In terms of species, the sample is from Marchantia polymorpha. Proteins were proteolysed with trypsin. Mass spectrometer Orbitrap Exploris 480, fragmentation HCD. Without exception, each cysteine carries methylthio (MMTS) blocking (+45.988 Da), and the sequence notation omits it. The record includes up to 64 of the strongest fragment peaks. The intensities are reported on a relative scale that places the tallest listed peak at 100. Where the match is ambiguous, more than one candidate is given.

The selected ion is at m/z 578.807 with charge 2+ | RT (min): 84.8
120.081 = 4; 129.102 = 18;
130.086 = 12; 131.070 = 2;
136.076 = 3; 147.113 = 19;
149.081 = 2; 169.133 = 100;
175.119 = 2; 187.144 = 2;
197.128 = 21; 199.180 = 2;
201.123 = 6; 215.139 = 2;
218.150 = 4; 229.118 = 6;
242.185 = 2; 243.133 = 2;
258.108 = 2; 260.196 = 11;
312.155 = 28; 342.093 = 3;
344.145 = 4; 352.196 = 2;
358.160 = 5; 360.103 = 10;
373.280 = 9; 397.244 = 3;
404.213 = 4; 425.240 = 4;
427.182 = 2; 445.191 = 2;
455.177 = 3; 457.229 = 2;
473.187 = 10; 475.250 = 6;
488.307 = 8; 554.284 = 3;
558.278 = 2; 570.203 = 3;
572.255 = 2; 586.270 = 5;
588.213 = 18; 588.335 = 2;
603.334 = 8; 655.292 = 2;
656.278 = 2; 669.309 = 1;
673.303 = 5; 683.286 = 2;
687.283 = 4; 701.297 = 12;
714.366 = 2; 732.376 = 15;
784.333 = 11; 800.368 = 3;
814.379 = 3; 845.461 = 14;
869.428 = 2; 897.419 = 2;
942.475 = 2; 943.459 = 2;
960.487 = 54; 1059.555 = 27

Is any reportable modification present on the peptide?
No, none to report.

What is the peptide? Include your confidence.
PVDIEDDLLK (confidence 0.99)

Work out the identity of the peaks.
169.133 is a2; 960.487 is y8; 312.155 is b3; 1059.555 is y9; 197.128 is b2; 147.113 is y1; 129.102 is y1-H2O; 732.376 is y6; 845.461 is y7; 130.086 is y1-NH3; 784.333 is b7; 260.196 is y2; 360.103 is int(EDD); 473.187 is int(DIED); 373.280 is y3; 603.334 is y5; 488.307 is y4; 229.118 is int(DI); 201.123 is int(DI-CO); 358.160 is int(DIE); 344.145 is int(DDL); 425.240 is b4; 342.093 is int(EDD-H2O); 397.244 is a4; 554.284 is b5; 943.459 is y8-NH3; 714.366 is y6-H2O; 457.229 is int(VDIE); 942.475 is y8-H2O; 243.133 is int(IE); 215.139 is int(IE-CO); 242.185 is y2-H2O; 897.419 is b8; 869.428 is a8; 669.309 is b6

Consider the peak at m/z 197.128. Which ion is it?
The ion b2 accounts for m/z 197.128: the first 2 residues (PV), charge 1+.

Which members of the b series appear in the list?
b2, b3, b4, b5, b6, b7 and b8.

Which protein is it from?
AAA+ ATPase domain-containing protein (AXG93_4324s1190, A0A176W1N3), residues 2 to 11.